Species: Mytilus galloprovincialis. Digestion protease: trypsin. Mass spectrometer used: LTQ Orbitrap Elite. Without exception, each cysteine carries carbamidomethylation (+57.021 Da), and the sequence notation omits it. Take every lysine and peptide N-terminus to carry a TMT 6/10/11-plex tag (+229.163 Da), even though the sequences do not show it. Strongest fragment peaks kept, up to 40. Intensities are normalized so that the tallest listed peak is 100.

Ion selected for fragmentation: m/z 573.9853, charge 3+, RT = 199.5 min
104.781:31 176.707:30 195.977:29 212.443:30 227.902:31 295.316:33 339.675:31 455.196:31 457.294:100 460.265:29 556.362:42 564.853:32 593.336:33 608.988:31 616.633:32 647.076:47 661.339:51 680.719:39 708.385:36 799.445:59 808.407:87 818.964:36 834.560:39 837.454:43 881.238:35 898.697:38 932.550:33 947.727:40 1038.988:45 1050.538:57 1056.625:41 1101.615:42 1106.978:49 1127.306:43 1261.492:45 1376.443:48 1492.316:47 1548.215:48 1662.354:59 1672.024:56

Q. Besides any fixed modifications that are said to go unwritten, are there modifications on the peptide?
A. No, none.

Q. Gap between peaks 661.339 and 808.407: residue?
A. The interval measures 147.068 and matches phenylalanine (F), residue mass 147.068.

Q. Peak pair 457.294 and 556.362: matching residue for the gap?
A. The match is valine (V): gap 99.068, residue mass 99.068.

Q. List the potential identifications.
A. INVNEIFCNLVR
Certainty: 99%

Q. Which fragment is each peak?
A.
y5 661.34
y6 808.41
y8 1050.54
b2 457.29
b3 556.36
b5 799.45

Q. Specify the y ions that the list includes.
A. y5, y6 and y8.

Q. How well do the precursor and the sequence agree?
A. The error is 0.0 ppm relative to the theoretical m/z of 573.9853.

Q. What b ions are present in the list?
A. b2, b3 and b5.

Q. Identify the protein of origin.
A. small monomeric GTPase (MGAL_10B039027, A0A8B6HJD2), residues 167 to 178.